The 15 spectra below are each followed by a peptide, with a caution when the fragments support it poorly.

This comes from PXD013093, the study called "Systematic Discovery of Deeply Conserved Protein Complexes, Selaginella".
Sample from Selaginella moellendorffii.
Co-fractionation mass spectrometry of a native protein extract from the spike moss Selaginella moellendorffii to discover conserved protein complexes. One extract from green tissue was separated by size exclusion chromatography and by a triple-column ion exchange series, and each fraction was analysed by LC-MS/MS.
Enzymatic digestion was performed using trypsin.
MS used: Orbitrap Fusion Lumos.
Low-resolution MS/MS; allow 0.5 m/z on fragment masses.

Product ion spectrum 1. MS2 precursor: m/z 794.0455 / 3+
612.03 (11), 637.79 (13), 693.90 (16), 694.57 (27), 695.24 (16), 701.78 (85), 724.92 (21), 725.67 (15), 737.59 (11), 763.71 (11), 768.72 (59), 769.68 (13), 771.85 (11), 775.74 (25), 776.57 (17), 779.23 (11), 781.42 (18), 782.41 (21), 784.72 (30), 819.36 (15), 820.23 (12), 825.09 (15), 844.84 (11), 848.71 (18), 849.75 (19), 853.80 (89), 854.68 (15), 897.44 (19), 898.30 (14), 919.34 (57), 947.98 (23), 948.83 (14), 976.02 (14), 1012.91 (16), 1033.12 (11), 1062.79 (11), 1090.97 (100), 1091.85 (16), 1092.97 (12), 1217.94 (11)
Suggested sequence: SIDDLMGLSGENTGPLPDQHQR, strong, 90%
Share of listed intensity explained: 39%
Assigned peaks:
612.03 11 unknown
637.79 13 unknown
693.90 16 unknown
694.57 27 unknown
695.24 16 unknown
701.78 85 unknown
724.92 21 y13 2+
725.67 15 unknown
737.59 11 unknown
763.71 11 unknown
768.72 59 y14 2+
769.68 13 unknown
771.85 11 unknown
775.74 25 unknown
776.57 17 unknown
779.23 11 unknown
781.42 18 unknown
782.41 21 unknown
784.72 30 unknown
819.36 15 unknown
820.23 12 unknown
825.09 15 y15 2+
844.84 11 unknown
848.71 18 unknown
849.75 19 b17 2+
853.80 89 y16 2+
854.68 15 unknown
897.44 19 unknown
898.30 14 unknown
919.34 57 y17 2+
947.98 23 unknown
948.83 14 unknown
976.02 14 unknown
1012.91 16 unknown
1033.12 11 y19 2+
1062.79 11 unknown
1090.97 100 y20 2+
1091.85 16 unknown
1092.97 12 unknown
1217.94 11 unknown

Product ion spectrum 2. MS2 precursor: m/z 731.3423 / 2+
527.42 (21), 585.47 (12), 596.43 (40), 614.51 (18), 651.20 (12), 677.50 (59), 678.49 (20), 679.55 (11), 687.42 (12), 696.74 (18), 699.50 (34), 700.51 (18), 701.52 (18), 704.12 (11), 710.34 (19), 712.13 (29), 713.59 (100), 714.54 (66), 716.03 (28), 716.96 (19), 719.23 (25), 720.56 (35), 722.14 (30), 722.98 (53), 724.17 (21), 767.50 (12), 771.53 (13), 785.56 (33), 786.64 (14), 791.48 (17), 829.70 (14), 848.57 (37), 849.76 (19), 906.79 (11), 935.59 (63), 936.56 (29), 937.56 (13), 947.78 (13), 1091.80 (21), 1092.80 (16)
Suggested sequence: GDVVGVSGNPGM(ox)SNR, strong, 90%
Share of listed intensity explained: 36%
Assigned peaks:
527.42 21 b6
585.47 12 unknown
596.43 40 unknown
614.51 18 b7
651.20 12 unknown
677.50 59 y6
678.49 20 y6 13C
679.55 11 unknown
687.42 12 unknown
696.74 18 unknown
699.50 34 unknown
700.51 18 unknown
701.52 18 unknown
704.12 11 unknown
710.34 19 unknown
712.13 29 unknown
713.59 100 unknown
714.54 66 unknown
716.03 28 unknown
716.96 19 unknown
719.23 25 unknown
720.56 35 unknown
722.14 30 unknown
722.98 53 unknown
724.17 21 unknown
767.50 12 b9-H2O
771.53 13 unknown
785.56 33 b9
786.64 14 b9 13C
791.48 17 y7
829.70 14 unknown
848.57 37 y8
849.76 19 y8 13C
906.79 11 unknown
935.59 63 y9
936.56 29 y9 13C
937.56 13 unknown
947.78 13 unknown
1091.80 21 y11
1092.80 16 y11 13C

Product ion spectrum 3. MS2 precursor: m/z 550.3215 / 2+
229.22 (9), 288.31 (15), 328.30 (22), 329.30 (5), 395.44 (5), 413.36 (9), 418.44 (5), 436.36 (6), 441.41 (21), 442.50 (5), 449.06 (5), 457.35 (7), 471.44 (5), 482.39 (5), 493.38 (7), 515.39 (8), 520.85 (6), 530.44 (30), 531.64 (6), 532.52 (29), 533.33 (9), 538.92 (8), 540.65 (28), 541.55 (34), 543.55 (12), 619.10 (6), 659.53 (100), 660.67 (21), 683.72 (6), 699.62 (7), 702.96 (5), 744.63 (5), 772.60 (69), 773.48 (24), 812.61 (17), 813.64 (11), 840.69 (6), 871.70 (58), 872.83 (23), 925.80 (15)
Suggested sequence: LDVIEELLR, very strong, 99%
Share of listed intensity explained: 73%
Assigned peaks:
229.22 9 b2
288.31 15 y2
328.30 22 b3
329.30 5 unknown
395.44 5 unknown
413.36 9 unknown
418.44 5 unknown
436.36 6 y7 2+
441.41 21 b4
442.50 5 b4 13C
449.06 5 unknown
457.35 7 unknown
471.44 5 unknown
482.39 5 unknown
493.38 7 unknown
515.39 8 unknown
520.85 6 unknown
530.44 30 y4
531.64 6 y4 13C
532.52 29 unknown
533.33 9 unknown
538.92 8 unknown
540.65 28 unknown
541.55 34 p-H2O 2+
543.55 12 unknown
619.10 6 unknown
659.53 100 y5
660.67 21 y5 13C
683.72 6 unknown
699.62 7 b6
702.96 5 unknown
744.63 5 unknown
772.60 69 y6
773.48 24 y6 13C
812.61 17 b7
813.64 11 b7 13C
840.69 6 unknown
871.70 58 y7
872.83 23 y7 13C
925.80 15 b8

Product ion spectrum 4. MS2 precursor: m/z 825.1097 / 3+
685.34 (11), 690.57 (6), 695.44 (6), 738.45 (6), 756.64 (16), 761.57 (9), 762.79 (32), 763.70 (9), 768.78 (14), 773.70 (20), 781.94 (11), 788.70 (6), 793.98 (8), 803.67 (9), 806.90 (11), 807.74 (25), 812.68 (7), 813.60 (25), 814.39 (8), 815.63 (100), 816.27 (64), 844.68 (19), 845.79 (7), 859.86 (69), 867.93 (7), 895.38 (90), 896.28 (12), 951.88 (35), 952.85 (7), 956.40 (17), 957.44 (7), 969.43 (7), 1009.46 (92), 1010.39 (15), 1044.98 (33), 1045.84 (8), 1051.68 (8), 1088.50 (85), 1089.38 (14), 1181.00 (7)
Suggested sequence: LGQSADIAGDGVGFLEVPISFRPK, strong, 90%
Share of listed intensity explained: 67%
Assigned peaks:
685.34 11 b7
690.57 6 unknown
695.44 6 y12 2+
738.45 6 b8-H2O
756.64 16 b8
761.57 9 unknown
762.79 32 unknown
763.70 9 unknown
768.78 14 y22 3+
773.70 20 y14 2+
781.94 11 unknown
788.70 6 unknown
793.98 8 unknown
803.67 9 unknown
806.90 11 unknown
807.74 25 unknown
812.68 7 unknown
813.60 25 b9
814.39 8 unknown
815.63 100 b17 2+
816.27 64 unknown
844.68 19 y7
845.79 7 y7 13C
859.86 69 y16 2+
867.93 7 unknown
895.38 90 y17 2+
896.28 12 unknown
951.88 35 y18 2+
952.85 7 unknown
956.40 17 unknown
957.44 7 unknown
969.43 7 unknown
1009.46 92 y19 2+
1010.39 15 unknown
1044.98 33 y20 2+
1045.84 8 unknown
1051.68 8 unknown
1088.50 85 y21 2+
1089.38 14 unknown
1181.00 7 y23 2+

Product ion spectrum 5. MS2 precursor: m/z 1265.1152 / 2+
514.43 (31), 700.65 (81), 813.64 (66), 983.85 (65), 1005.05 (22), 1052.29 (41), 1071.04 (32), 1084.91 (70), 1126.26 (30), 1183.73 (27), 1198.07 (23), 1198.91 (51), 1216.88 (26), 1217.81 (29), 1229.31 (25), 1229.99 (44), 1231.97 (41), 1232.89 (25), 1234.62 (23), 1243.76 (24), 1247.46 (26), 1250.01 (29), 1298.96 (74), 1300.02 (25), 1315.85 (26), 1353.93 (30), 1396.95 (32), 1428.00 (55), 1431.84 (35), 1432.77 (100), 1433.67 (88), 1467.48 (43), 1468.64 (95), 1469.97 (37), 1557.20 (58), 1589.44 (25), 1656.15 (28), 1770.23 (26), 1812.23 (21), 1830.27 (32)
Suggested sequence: LEEDASDNVEETLTGLLGEIPER, very strong, 99%
Share of listed intensity explained: 45%
Assigned peaks:
514.43 31 y4
700.65 81 y6
813.64 66 y7
983.85 65 y9
1005.05 22 unknown
1052.29 41 unknown
1071.04 32 unknown
1084.91 70 y10
1126.26 30 unknown
1183.73 27 unknown
1198.07 23 y11
1198.91 51 unknown
1216.88 26 unknown
1217.81 29 unknown
1229.31 25 unknown
1229.99 44 unknown
1231.97 41 b11
1232.89 25 b11 13C
1234.62 23 unknown
1243.76 24 unknown
1247.46 26 unknown
1250.01 29 unknown
1298.96 74 y12
1300.02 25 y12 13C
1315.85 26 b12-NH3
1353.93 30 unknown
1396.95 32 unknown
1428.00 55 y13
1431.84 35 unknown
1432.77 100 unknown
1433.67 88 unknown
1467.48 43 unknown
1468.64 95 unknown
1469.97 37 unknown
1557.20 58 y14
1589.44 25 unknown
1656.15 28 y15
1770.23 26 y16
1812.23 21 b17-H2O
1830.27 32 b17

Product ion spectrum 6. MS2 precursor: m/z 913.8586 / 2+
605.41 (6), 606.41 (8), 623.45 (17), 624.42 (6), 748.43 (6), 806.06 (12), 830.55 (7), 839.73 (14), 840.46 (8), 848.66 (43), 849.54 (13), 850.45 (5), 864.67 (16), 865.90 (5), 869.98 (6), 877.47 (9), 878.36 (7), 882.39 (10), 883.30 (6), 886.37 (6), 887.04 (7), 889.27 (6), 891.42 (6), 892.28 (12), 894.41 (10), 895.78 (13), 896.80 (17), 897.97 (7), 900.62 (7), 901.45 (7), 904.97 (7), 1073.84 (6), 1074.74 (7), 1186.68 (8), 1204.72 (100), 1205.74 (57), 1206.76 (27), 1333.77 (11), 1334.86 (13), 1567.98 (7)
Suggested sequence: SENYEPDDEDEKDEL, very strong, 99%
Share of listed intensity explained: 53%
Assigned peaks:
605.41 6 b5-H2O
606.41 8 b5-NH3
623.45 17 b5
624.42 6 b5 13C
748.43 6 y6
806.06 12 y13 2+
830.55 7 unknown
839.73 14 unknown
840.46 8 unknown
848.66 43 b14 2+
849.54 13 unknown
850.45 5 unknown
864.67 16 unknown
865.90 5 unknown
869.98 6 unknown
877.47 9 y7
878.36 7 unknown
882.39 10 unknown
883.30 6 unknown
886.37 6 unknown
887.04 7 unknown
889.27 6 unknown
891.42 6 unknown
892.28 12 unknown
894.41 10 unknown
895.78 13 unknown
896.80 17 unknown
897.97 7 unknown
900.62 7 unknown
901.45 7 unknown
904.97 7 p-H2O 2+
1073.84 6 unknown
1074.74 7 unknown
1186.68 8 y10-H2O
1204.72 100 y10
1205.74 57 y10 13C
1206.76 27 unknown
1333.77 11 y11
1334.86 13 unknown
1567.98 7 unknown

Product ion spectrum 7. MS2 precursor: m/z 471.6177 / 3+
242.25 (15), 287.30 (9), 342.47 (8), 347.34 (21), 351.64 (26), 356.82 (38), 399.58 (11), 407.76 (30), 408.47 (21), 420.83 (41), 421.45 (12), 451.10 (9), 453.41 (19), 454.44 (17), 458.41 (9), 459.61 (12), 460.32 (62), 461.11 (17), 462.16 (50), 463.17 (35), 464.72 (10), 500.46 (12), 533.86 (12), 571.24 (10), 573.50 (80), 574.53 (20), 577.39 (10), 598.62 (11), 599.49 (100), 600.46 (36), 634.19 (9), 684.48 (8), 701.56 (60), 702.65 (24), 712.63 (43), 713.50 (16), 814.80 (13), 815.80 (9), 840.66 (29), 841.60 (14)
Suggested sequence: KEELVLQLLEAK, very strong, 99%
Share of listed intensity explained: 71%
Assigned peaks:
242.25 15 unknown
287.30 9 y5 2+
342.47 8 y6-H2O 2+
347.34 21 y3
351.64 26 y6 2+
356.82 38 b6 2+
399.58 11 unknown
407.76 30 y7 2+
408.47 21 unknown
420.83 41 b7 2+
421.45 12 unknown
451.10 9 unknown
453.41 19 unknown
454.44 17 unknown
458.41 9 unknown
459.61 12 unknown
460.32 62 y4
461.11 17 unknown
462.16 50 unknown
463.17 35 unknown
464.72 10 unknown
500.46 12 b4
533.86 12 b9 2+
571.24 10 unknown
573.50 80 y5
574.53 20 y5 13C
577.39 10 unknown
598.62 11 b10 2+
599.49 100 b5
600.46 36 b5 13C
634.19 9 b11 2+ or y11-H2O 2+
684.48 8 unknown
701.56 60 y6
702.65 24 y6 13C
712.63 43 b6
713.50 16 b6 13C
814.80 13 unknown
815.80 9 unknown
840.66 29 b7
841.60 14 b7 13C

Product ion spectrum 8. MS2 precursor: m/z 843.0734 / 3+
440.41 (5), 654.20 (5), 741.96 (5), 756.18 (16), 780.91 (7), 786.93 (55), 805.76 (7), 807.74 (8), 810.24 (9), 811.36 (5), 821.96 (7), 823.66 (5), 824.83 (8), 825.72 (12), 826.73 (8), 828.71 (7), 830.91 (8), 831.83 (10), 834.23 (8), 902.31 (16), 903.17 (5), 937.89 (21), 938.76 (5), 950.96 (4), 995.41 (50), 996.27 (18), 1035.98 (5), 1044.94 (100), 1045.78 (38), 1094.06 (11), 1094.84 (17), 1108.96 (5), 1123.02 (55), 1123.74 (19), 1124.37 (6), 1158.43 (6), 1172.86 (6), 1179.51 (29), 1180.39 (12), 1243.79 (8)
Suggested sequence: VALGVVDAEYGM(ox)GTANTAMVYHNK, weak, 45%; VALGVVDAEYGMGTANTAM(ox)VYHNK, weak, 45%
Assigned peaks for the leading candidate:
440.41 5 b5
654.20 5 unknown
741.96 5 unknown
756.18 16 y14 2+
780.91 7 unknown
786.93 55 unknown
805.76 7 unknown
807.74 8 unknown
810.24 9 y23 3+
811.36 5 unknown
821.96 7 unknown
823.66 5 unknown
824.83 8 unknown
825.72 12 unknown
826.73 8 unknown
828.71 7 unknown
830.91 8 unknown
831.83 10 unknown
834.23 8 unknown
902.31 16 y16 2+
903.17 5 unknown
937.89 21 y17 2+
938.76 5 unknown
950.96 4 unknown
995.41 50 y18 2+
996.27 18 unknown
1035.98 5 unknown
1044.94 100 y19 2+
1045.78 38 unknown
1094.06 11 y20 2+
1094.84 17 unknown
1108.96 5 unknown
1123.02 55 unknown
1123.74 19 unknown
1124.37 6 unknown
1158.43 6 unknown
1172.86 6 unknown
1179.51 29 y22 2+
1180.39 12 unknown
1243.79 8 unknown

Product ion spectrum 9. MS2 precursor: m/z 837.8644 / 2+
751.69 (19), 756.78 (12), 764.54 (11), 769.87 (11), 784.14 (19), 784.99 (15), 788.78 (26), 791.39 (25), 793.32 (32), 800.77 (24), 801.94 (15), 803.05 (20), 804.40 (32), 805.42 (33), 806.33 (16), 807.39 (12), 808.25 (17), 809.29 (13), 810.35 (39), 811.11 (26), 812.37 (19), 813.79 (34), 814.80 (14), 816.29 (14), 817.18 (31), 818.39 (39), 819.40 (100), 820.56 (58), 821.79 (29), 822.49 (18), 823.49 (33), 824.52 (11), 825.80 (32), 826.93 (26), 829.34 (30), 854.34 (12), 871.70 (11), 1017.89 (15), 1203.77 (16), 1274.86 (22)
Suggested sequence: GEDVADANVEEGNAER, strong, 90%
Share of listed intensity explained: 5%
Assigned peaks:
751.69 19 unknown
756.78 12 unknown
764.54 11 unknown
769.87 11 unknown
784.14 19 unknown
784.99 15 unknown
788.78 26 unknown
791.39 25 unknown
793.32 32 unknown
800.77 24 unknown
801.94 15 unknown
803.05 20 unknown
804.40 32 y7
805.42 33 unknown
806.33 16 unknown
807.39 12 unknown
808.25 17 unknown
809.29 13 unknown
810.35 39 unknown
811.11 26 unknown
812.37 19 unknown
813.79 34 unknown
814.80 14 unknown
816.29 14 unknown
817.18 31 unknown
818.39 39 unknown
819.40 100 unknown
820.56 58 unknown
821.79 29 unknown
822.49 18 unknown
823.49 33 unknown
824.52 11 unknown
825.80 32 unknown
826.93 26 unknown
829.34 30 unknown
854.34 12 b9-NH3
871.70 11 unknown
1017.89 15 unknown
1203.77 16 unknown
1274.86 22 unknown

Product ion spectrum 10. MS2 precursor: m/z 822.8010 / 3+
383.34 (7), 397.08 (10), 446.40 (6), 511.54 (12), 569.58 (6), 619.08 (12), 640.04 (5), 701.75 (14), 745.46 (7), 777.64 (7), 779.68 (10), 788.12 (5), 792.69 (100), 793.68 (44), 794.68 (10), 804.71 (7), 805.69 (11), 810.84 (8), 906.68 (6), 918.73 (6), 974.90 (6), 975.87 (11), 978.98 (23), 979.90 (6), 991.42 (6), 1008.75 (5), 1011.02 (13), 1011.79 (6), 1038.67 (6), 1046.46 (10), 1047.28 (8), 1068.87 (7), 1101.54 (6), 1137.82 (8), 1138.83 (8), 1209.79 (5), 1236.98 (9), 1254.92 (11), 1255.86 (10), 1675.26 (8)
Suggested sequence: SLVGLQLDLESVFSSVPALKPPGL, strong, 90%
Share of listed intensity explained: 64%
Assigned peaks:
383.34 7 y4
397.08 10 y8 2+
446.40 6 y9 2+
511.54 12 y5
569.58 6 unknown
619.08 12 b12-H2O 2+
640.04 5 unknown
701.75 14 b13 2+
745.46 7 unknown
777.64 7 unknown
779.68 10 b15-H2O 2+
788.12 5 unknown
792.69 100 y8
793.68 44 y8 13C
794.68 10 unknown
804.71 7 unknown
805.69 11 unknown
810.84 8 unknown
906.68 6 unknown
918.73 6 unknown
974.90 6 unknown
975.87 11 unknown
978.98 23 b19 2+ or y10
979.90 6 unknown
991.42 6 unknown
1008.75 5 unknown
1011.02 13 unknown
1011.79 6 unknown
1038.67 6 unknown
1046.46 10 unknown
1047.28 8 unknown
1068.87 7 b10
1101.54 6 unknown
1137.82 8 b11-H2O
1138.83 8 b11-NH3
1209.79 5 unknown
1236.98 9 b12-H2O
1254.92 11 b12
1255.86 10 b12 13C
1675.26 8 b16

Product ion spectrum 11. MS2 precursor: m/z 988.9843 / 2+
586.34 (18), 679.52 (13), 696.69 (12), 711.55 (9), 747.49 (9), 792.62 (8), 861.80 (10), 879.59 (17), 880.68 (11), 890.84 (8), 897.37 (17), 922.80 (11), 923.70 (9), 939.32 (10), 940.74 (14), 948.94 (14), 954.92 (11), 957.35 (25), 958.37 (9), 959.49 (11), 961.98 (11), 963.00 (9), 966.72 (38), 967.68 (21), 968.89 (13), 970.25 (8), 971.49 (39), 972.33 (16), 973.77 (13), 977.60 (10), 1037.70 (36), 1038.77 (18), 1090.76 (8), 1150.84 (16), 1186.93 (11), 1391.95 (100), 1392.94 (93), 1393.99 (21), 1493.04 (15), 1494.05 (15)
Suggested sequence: ALANDTPGSLASSLDELM(ox)R, very strong, 99%
Share of listed intensity explained: 61%
Assigned peaks:
586.34 18 unknown
679.52 13 y5
696.69 12 y13 2+
711.55 9 unknown
747.49 9 unknown
792.62 8 y6
861.80 10 y16 2+
879.59 17 y7
880.68 11 y7 13C
890.84 8 unknown
897.37 17 y17 2+
922.80 11 b10-H2O
923.70 9 unknown
939.32 10 unknown
940.74 14 b10
948.94 14 unknown
954.92 11 unknown
957.35 25 unknown
958.37 9 unknown
959.49 11 unknown
961.98 11 unknown
963.00 9 unknown
966.72 38 y8
967.68 21 y8 13C
968.89 13 unknown
970.25 8 unknown
971.49 39 unknown
972.33 16 unknown
973.77 13 unknown
977.60 10 unknown
1037.70 36 y9
1038.77 18 y9 13C
1090.76 8 unknown
1150.84 16 y10
1186.93 11 unknown
1391.95 100 y13
1392.94 93 y13 13C
1393.99 21 unknown
1493.04 15 y14
1494.05 15 y14 13C

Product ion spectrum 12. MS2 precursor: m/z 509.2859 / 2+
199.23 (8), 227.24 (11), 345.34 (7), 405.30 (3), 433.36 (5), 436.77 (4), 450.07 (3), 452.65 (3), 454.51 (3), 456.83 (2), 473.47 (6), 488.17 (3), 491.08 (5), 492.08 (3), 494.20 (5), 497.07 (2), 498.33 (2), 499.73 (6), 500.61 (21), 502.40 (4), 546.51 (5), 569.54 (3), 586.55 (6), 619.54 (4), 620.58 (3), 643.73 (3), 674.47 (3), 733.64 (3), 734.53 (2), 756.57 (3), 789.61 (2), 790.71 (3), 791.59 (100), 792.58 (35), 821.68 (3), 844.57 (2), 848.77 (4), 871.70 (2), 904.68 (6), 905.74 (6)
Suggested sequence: LLGDMLLDK, very strong, 99%
Share of listed intensity explained: 61%
Assigned peaks:
199.23 8 unknown
227.24 11 b2
345.34 7 unknown
405.30 3 unknown
433.36 5 unknown
436.77 4 unknown
450.07 3 unknown
452.65 3 unknown
454.51 3 unknown
456.83 2 unknown
473.47 6 unknown
488.17 3 unknown
491.08 5 unknown
492.08 3 unknown
494.20 5 unknown
497.07 2 unknown
498.33 2 unknown
499.73 6 unknown
500.61 21 p-H2O 2+
502.40 4 a5
546.51 5 unknown
569.54 3 unknown
586.55 6 unknown
619.54 4 y5
620.58 3 unknown
643.73 3 unknown
674.47 3 unknown
733.64 3 unknown
734.53 2 unknown
756.57 3 b7
789.61 2 unknown
790.71 3 unknown
791.59 100 y7
792.58 35 y7 13C
821.68 3 unknown
844.57 2 unknown
848.77 4 unknown
871.70 2 b8
904.68 6 y8
905.74 6 unknown

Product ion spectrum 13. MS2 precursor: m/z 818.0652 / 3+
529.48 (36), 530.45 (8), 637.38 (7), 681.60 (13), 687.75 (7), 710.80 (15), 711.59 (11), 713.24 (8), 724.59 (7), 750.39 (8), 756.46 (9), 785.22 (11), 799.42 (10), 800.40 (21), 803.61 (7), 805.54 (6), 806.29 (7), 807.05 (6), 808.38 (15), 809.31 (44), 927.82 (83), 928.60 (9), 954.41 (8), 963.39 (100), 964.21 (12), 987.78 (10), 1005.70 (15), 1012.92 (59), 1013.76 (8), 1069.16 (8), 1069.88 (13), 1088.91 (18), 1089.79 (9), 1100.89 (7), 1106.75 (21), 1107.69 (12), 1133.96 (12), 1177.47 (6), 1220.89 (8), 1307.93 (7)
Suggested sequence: VSELVAPEAHHYNPFVSPESDK, strong, 90%
Share of listed intensity explained: 46%
Assigned peaks:
529.48 36 unknown
530.45 8 unknown
637.38 7 unknown
681.60 13 unknown
687.75 7 unknown
710.80 15 y12 2+
711.59 11 unknown
713.24 8 y19 3+
724.59 7 b13 2+
750.39 8 unknown
756.46 9 unknown
785.22 11 y21 3+
799.42 10 unknown
800.40 21 unknown
803.61 7 unknown
805.54 6 y14-H2O 2+
806.29 7 unknown
807.05 6 unknown
808.38 15 unknown
809.31 44 unknown
927.82 83 y16 2+
928.60 9 unknown
954.41 8 unknown
963.39 100 y17 2+
964.21 12 unknown
987.78 10 unknown
1005.70 15 unknown
1012.92 59 y18 2+
1013.76 8 unknown
1069.16 8 y19 2+
1069.88 13 unknown
1088.91 18 unknown
1089.79 9 unknown
1100.89 7 unknown
1106.75 21 unknown
1107.69 12 unknown
1133.96 12 y20 2+
1177.47 6 y21 2+
1220.89 8 unknown
1307.93 7 unknown

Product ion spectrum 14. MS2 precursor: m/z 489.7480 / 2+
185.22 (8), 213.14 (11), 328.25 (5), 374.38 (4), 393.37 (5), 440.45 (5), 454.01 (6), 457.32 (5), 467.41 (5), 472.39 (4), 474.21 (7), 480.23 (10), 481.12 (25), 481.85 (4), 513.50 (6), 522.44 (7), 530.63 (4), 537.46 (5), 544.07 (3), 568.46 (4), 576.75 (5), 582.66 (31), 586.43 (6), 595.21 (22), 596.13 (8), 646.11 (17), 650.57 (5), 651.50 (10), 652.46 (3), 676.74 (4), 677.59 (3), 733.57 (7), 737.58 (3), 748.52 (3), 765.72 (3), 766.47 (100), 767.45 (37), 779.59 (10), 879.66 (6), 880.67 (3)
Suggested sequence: VLDEEFAR, very strong, 99%
Share of listed intensity explained: 59%
Assigned peaks:
185.22 8 a2
213.14 11 b2
328.25 5 b3
374.38 4 unknown
393.37 5 y3
440.45 5 unknown
454.01 6 unknown
457.32 5 b4
467.41 5 unknown
472.39 4 unknown
474.21 7 unknown
480.23 10 unknown
481.12 25 p-H2O 2+
481.85 4 unknown
513.50 6 unknown
522.44 7 y4
530.63 4 unknown
537.46 5 unknown
544.07 3 unknown
568.46 4 b5-H2O
576.75 5 unknown
582.66 31 unknown
586.43 6 b5
595.21 22 unknown
596.13 8 unknown
646.11 17 unknown
650.57 5 unknown
651.50 10 y5
652.46 3 y5 13C
676.74 4 unknown
677.59 3 unknown
733.57 7 b6
737.58 3 unknown
748.52 3 y6-H2O
765.72 3 unknown
766.47 100 y6
767.45 37 y6 13C
779.59 10 unknown
879.66 6 y7
880.67 3 y7 13C

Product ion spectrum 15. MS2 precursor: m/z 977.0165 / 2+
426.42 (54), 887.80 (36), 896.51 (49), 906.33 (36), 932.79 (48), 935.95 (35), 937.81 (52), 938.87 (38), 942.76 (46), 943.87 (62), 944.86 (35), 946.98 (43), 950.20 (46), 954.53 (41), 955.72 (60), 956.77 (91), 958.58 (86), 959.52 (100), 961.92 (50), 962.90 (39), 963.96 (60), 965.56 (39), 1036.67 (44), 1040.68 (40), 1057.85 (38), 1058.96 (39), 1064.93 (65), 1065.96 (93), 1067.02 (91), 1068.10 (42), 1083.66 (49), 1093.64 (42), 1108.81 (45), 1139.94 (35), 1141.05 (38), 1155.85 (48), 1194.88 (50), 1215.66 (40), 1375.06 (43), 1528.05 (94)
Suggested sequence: TGELVQMTGNAIQAIPGPR, strong, 90%
Share of listed intensity explained: 16%
Assigned peaks:
426.42 54 y4
887.80 36 unknown
896.51 49 unknown
906.33 36 unknown
932.79 48 unknown
935.95 35 unknown
937.81 52 unknown
938.87 38 unknown
942.76 46 unknown
943.87 62 unknown
944.86 35 unknown
946.98 43 unknown
950.20 46 unknown
954.53 41 unknown
955.72 60 unknown
956.77 91 unknown
958.58 86 unknown
959.52 100 unknown
961.92 50 unknown
962.90 39 unknown
963.96 60 unknown
965.56 39 unknown
1036.67 44 y10
1040.68 40 unknown
1057.85 38 unknown
1058.96 39 unknown
1064.93 65 unknown
1065.96 93 unknown
1067.02 91 unknown
1068.10 42 unknown
1083.66 49 unknown
1093.64 42 y11
1108.81 45 unknown
1139.94 35 unknown
1141.05 38 unknown
1155.85 48 unknown
1194.88 50 y12
1215.66 40 b12
1375.06 43 unknown
1528.05 94 b15